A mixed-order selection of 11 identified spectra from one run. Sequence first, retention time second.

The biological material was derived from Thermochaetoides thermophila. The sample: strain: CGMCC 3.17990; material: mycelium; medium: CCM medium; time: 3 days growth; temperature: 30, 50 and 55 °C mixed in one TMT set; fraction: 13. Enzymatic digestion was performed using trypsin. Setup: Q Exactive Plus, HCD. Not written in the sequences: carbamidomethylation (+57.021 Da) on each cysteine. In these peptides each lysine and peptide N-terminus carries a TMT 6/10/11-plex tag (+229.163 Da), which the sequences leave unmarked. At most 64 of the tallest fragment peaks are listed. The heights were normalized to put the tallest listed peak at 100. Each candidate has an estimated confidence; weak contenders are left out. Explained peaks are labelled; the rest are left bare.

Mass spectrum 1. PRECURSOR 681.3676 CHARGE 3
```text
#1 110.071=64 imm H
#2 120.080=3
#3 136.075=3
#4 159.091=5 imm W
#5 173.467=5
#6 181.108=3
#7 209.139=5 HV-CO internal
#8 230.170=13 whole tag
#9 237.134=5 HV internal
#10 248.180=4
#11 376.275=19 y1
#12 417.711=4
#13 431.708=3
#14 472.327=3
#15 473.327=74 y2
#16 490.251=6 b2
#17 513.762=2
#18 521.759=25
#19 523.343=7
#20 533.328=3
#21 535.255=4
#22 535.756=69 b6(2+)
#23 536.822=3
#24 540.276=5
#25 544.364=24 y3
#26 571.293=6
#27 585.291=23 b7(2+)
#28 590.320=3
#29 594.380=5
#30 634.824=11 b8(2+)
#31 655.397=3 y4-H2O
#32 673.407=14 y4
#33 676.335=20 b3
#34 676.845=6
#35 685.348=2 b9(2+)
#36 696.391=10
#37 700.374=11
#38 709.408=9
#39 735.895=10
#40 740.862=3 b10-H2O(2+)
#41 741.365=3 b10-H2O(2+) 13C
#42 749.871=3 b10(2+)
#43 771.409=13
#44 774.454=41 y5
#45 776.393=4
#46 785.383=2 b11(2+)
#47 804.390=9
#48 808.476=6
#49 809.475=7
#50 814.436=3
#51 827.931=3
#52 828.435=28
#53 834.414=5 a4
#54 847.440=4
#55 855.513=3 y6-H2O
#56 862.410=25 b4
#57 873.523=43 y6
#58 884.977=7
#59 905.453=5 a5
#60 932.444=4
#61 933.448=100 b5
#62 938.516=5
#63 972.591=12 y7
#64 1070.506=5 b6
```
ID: MEWWAHVVTEAPK
Chance of being right: 99%
Other possibilities: none in contention
tR = 29.9 min

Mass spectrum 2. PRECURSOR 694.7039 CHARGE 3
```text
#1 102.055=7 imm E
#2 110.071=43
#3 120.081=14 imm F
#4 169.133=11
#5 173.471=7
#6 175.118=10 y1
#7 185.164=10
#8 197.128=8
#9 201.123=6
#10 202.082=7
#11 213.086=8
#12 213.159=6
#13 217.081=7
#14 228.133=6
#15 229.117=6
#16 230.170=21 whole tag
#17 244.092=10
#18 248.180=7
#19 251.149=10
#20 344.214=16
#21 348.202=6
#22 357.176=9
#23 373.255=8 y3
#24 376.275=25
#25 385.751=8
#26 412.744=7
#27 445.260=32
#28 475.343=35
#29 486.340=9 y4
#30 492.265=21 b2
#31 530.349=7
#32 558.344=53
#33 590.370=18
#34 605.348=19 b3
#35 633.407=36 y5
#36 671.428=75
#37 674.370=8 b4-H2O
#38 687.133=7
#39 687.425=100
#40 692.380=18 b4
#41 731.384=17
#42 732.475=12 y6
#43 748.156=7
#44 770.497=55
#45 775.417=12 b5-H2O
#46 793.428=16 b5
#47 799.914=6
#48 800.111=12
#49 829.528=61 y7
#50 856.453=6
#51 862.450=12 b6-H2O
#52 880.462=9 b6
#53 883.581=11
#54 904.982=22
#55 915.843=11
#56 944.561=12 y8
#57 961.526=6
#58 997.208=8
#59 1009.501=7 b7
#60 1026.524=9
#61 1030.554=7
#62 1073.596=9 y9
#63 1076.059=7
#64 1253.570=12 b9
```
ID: FDLSTSEEDPVFIVVR
Chance of being right: 99%
Other possibilities: none in contention
tR = 33.2 min

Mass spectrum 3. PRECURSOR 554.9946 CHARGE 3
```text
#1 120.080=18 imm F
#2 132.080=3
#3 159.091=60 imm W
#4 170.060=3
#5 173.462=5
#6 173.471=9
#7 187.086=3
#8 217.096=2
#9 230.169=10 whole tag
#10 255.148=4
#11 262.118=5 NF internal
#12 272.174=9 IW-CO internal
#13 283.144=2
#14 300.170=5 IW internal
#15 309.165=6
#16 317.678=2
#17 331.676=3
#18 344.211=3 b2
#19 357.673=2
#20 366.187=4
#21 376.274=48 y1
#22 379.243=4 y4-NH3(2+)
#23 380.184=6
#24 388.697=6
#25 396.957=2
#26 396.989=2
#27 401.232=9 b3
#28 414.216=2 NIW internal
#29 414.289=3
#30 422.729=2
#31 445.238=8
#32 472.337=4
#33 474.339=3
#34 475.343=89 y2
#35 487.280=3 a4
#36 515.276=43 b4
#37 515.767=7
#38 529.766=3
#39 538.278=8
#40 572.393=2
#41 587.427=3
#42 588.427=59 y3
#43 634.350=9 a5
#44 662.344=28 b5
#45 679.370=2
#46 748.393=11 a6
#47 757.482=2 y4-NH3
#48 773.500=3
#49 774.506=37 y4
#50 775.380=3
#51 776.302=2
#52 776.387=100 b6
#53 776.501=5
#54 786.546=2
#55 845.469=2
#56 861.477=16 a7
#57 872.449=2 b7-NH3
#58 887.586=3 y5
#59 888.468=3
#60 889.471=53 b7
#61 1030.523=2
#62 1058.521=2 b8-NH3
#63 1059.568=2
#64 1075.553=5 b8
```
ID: GGGNFNIWLVK
Chance of being right: 99%
Other possibilities: none in contention
tR = 31.8 min

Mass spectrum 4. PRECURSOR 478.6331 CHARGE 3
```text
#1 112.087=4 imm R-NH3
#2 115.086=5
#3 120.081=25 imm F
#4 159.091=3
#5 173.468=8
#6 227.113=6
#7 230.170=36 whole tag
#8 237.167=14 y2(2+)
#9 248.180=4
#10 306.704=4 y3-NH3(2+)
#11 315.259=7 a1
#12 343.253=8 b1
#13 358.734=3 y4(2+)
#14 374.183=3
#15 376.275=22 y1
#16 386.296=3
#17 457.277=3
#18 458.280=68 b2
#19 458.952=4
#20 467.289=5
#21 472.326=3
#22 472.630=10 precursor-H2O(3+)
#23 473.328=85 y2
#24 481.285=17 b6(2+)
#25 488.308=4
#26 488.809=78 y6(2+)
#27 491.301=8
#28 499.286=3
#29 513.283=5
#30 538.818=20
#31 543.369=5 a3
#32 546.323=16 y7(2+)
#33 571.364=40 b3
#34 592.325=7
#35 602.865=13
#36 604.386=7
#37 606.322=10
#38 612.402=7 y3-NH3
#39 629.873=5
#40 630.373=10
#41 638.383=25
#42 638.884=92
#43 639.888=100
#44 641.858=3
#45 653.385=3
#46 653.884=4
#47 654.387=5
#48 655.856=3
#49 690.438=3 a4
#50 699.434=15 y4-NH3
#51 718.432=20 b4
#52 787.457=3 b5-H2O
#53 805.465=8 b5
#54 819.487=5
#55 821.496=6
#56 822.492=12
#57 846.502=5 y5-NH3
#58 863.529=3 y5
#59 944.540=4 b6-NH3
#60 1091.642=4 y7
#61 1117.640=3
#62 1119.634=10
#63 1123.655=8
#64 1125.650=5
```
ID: IDIFSRPK
Chance of being right: 99%
Other possibilities: none in contention
tR = 22.4 min

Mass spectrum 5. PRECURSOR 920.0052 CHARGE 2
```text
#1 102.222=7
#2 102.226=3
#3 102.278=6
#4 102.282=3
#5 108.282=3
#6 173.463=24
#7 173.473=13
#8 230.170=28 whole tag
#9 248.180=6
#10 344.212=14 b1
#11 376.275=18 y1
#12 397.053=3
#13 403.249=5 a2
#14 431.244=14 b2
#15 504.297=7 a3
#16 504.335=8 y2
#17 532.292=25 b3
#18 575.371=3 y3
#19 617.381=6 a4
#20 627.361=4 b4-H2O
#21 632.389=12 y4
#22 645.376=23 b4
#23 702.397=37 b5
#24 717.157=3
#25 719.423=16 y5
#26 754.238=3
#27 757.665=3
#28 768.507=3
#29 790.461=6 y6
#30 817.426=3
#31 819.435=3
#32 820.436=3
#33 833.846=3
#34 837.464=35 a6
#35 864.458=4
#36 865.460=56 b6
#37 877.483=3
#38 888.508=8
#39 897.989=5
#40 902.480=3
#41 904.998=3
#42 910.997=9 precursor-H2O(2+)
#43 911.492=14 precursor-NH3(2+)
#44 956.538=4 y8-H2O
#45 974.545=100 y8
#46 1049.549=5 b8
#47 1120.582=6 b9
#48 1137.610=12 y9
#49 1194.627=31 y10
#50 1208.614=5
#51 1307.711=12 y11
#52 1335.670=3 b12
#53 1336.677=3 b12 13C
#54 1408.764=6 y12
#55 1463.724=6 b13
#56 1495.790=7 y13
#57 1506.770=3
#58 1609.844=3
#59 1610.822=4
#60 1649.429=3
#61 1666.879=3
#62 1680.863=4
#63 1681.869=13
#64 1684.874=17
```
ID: NSTLGYPSASGAQK
Chance of being right: 99%
Other possibilities: none in contention
tR = 15.1 min

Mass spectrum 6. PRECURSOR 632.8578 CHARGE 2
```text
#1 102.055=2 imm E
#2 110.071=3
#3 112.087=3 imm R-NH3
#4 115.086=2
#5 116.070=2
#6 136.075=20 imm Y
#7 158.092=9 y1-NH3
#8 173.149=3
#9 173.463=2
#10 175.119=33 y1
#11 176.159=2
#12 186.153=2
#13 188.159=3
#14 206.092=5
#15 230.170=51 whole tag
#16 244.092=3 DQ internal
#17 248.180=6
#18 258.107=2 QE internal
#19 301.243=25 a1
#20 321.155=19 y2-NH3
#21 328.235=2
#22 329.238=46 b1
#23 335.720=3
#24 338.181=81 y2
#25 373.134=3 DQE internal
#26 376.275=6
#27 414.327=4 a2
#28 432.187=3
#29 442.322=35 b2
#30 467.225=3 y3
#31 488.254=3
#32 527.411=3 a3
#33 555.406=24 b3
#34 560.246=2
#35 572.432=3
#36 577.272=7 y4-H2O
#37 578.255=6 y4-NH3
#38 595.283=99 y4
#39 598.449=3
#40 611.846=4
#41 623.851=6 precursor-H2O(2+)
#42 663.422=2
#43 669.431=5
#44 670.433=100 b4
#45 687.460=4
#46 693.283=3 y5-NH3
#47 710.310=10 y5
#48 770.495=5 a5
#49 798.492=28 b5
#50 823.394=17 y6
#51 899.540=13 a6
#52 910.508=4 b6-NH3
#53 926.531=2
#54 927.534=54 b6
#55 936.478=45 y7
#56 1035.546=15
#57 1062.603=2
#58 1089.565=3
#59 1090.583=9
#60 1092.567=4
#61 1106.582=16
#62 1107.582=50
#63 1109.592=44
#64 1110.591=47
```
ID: VIIDQEYR
Chance of being right: 99%
Other possibilities: none in contention
tR = 18.5 min

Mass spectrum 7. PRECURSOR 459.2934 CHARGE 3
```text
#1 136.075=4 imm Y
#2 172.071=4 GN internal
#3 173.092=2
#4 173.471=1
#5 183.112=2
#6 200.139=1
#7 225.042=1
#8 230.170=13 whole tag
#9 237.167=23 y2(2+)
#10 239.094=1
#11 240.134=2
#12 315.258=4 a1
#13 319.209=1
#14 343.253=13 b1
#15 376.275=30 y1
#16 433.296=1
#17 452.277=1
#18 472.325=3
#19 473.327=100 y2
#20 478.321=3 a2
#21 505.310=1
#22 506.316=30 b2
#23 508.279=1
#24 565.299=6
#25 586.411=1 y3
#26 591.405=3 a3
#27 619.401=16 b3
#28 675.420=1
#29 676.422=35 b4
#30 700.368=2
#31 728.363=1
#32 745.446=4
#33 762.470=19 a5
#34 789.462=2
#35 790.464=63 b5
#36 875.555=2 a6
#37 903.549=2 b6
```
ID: LYLGNLPK
Chance of being right: 99%
Other possibilities: none in contention
tR = 26.7 min

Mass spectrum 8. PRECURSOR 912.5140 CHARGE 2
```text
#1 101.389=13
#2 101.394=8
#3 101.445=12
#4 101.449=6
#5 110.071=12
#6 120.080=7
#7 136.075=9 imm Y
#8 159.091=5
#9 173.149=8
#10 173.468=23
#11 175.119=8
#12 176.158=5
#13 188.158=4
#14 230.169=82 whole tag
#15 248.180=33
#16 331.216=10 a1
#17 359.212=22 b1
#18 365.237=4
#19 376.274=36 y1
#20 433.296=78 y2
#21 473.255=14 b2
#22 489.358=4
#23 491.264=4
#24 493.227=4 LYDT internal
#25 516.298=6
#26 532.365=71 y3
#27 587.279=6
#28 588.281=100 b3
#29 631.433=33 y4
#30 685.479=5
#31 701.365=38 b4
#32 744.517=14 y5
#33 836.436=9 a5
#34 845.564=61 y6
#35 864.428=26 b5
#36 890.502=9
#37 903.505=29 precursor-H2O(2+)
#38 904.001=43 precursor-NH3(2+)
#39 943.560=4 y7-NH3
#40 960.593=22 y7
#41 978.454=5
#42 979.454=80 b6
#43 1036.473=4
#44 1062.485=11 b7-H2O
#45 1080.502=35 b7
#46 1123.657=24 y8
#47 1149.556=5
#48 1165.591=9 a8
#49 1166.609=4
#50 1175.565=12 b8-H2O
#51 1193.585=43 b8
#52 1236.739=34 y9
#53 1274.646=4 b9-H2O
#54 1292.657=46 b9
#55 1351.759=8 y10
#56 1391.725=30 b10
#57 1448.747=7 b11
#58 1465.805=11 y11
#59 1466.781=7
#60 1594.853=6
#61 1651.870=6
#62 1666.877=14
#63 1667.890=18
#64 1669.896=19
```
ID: ENDLYDTLVVGK
Chance of being right: 99%
Other possibilities: none in contention
tR = 27.9 min

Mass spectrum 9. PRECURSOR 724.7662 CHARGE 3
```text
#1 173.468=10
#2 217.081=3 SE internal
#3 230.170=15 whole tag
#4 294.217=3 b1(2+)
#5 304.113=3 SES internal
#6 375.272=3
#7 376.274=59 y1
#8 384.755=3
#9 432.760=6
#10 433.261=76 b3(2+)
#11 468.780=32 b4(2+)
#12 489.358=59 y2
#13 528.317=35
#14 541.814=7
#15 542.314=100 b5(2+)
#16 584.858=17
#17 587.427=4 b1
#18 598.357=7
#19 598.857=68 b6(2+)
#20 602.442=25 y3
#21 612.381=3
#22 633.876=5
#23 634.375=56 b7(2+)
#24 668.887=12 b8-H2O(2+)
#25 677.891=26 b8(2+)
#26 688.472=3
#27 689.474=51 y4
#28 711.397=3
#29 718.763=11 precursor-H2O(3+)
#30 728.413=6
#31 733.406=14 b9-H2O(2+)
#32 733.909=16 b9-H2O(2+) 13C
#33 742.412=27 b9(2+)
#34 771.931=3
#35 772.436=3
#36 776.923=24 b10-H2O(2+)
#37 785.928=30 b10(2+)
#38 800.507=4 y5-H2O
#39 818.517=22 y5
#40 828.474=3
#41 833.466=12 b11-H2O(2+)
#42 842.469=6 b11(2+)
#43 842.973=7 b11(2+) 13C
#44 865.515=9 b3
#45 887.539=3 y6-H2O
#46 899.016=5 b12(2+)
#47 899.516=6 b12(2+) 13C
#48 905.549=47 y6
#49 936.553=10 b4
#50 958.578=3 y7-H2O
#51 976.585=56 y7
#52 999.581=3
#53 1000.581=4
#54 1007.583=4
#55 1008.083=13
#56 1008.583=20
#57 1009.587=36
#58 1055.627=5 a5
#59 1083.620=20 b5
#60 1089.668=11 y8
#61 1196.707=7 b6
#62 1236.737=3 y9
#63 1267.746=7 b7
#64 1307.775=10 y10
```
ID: KYDAFIASESLIK
Chance of being right: 99%
Other possibilities: none in contention
tR = 27.4 min

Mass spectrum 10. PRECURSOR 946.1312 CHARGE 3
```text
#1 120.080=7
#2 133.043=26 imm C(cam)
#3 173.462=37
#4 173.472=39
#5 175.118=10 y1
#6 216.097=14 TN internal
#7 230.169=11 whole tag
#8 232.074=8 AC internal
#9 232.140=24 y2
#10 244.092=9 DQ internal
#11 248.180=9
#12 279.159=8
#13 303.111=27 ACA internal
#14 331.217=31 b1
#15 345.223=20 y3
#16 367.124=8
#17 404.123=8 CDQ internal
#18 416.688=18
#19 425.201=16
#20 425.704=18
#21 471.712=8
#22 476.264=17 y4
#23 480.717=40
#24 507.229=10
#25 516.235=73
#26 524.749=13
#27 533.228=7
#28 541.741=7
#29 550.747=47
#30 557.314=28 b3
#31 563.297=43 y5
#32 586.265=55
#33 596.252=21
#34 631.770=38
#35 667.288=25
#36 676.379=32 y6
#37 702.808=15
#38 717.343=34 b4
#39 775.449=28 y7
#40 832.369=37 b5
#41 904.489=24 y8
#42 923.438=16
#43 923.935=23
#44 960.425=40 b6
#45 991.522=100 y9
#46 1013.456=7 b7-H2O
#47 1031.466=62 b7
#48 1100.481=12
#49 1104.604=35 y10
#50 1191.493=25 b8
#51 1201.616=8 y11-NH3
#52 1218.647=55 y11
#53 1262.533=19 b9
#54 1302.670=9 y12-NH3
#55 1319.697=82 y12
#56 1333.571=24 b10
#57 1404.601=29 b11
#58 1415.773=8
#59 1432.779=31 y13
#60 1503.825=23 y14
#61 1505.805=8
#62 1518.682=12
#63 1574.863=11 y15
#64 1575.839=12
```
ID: TPECDQACAAALTNLSEVLSMLGR
Chance of being right: 99%
Other possibilities: none in contention
tR = 37.2 min

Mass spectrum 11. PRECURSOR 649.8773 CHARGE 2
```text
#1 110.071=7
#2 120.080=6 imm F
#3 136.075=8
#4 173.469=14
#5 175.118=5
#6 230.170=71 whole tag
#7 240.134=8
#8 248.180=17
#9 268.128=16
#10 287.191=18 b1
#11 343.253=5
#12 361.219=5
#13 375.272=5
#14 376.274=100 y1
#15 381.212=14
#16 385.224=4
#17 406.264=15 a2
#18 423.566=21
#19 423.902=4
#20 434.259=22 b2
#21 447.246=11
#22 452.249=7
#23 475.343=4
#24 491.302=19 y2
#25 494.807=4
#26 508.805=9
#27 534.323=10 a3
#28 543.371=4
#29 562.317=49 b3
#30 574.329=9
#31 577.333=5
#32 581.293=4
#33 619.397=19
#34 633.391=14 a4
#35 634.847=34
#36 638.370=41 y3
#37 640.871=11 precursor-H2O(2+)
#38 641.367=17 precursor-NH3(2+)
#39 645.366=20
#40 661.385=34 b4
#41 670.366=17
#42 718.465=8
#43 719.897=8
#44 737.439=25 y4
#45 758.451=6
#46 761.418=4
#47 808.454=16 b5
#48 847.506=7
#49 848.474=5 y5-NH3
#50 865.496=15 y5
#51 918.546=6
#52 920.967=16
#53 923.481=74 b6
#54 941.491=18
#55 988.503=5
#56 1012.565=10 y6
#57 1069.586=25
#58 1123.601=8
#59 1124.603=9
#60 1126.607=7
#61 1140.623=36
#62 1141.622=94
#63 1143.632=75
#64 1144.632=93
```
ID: GFQVFDK
Chance of being right: 99%
Other possibilities: none in contention
tR = 24.9 min